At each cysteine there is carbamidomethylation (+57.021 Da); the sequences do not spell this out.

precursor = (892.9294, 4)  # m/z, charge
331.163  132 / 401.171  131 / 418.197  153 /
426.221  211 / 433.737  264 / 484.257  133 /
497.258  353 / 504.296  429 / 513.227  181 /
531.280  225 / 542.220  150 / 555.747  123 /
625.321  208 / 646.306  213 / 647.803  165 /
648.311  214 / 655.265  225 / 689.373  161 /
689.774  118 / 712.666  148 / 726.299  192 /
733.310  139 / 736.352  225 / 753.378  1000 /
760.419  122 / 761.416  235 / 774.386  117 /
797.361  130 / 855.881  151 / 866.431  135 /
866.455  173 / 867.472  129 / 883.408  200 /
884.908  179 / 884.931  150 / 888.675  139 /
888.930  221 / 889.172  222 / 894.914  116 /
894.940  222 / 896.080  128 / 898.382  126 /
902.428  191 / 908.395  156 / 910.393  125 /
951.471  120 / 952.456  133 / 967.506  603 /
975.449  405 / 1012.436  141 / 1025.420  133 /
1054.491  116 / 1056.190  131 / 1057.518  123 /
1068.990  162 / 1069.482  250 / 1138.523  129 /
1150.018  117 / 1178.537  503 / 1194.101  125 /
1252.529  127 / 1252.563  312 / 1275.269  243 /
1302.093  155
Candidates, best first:
#1 ANSMHNAATNPIAYHDQLWYGFVTLQQAHNR | 0.99
Mods: none
Formula: C158H230N48O46S
Share of listed intensity explained: 44%
From protein: DUF4038 domain-containing protein (QVE165_LOCUS6662, A0A813W3Q3)
Protein positions: 246-276
Ions assigned: 426.221 y(3) | 433.737 y(7)++ | 484.257 y(8)++ | 497.258 y(4) | 625.321 y(5) | 655.265 b(6) | 712.666 b(19)+++ | 726.299 b(7) | 736.352 y(6)-NH3 | 753.378 y(6) | 797.361 b(15)++ | 866.455 y(7) | 888.675 p-NH3++++ | 888.930 p-NH3++++ iso1 | 898.382 b(9) | 910.393 b(17)-NH3++ | 967.506 y(8) | 975.449 b(18)++ | 1012.436 b(10) | 1150.018 b(20)++ | 1178.537 b(21)++

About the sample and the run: Sample organism: Adineta vaga. Recorded for this sample: material: whole animal soluble protein extract. Protease for the digest: trypsin. Mass spectrometer: timsTOF Pro.